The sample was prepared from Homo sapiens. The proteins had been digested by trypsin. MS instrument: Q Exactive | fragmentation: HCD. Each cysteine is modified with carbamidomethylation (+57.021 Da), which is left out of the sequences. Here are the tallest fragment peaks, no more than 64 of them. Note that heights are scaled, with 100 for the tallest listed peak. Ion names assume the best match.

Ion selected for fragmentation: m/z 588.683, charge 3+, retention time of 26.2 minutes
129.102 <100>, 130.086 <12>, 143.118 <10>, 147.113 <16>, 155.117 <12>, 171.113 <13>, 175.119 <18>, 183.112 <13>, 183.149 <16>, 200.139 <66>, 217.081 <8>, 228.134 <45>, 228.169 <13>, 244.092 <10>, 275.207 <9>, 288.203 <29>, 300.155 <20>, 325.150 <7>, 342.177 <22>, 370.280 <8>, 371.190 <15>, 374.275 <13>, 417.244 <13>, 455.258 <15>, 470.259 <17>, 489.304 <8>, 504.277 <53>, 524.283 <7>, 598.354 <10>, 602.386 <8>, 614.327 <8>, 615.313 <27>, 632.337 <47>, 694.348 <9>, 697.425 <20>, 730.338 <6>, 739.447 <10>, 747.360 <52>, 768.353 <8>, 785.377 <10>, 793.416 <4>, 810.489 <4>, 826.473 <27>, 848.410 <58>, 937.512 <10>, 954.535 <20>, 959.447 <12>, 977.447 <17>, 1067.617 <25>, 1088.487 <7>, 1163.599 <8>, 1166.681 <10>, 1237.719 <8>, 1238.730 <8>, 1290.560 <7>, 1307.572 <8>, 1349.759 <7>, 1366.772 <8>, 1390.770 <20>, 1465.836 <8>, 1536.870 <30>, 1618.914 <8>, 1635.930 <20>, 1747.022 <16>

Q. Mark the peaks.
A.
mz,ion
147.113,y1 +K
275.207,y2 +K
374.275,y3 +V
489.304,y4 +D
602.386,y5 +L
739.447,y6 +H
826.473,y7 +S
954.535,y8 +Q
1067.617,y9 +I
1166.681,y10 +V
1237.719,y11 +A
1366.772,y12 +E
1465.836,y13 +V
1536.870,y14 +A
1635.930,y15 +V
228.169,b2 +KV
598.354,b6
697.425,b7 +V
1390.770,b13
129.102,y1-H2O
130.086,y1-NH3
937.512,y8-NH3
1349.759,y12-NH3
1618.914,y15-NH3
300.155,int AVE
371.190,int AVEA
1238.730,y11 isotope

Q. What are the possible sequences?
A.
* KVAVEAVIQSHLDVKK | firm
Another precursor seems to contribute: NLNLSNEETDQSEIR/3 at m/z 587.95, with y1 175.119, b2 228.134, y2 288.203, b3 342.177, y3 417.244, b4 455.258, y4 504.277, y5 632.337, y6 747.360, b7 785.377, y7 848.410, y8 977.447, y11 1307.572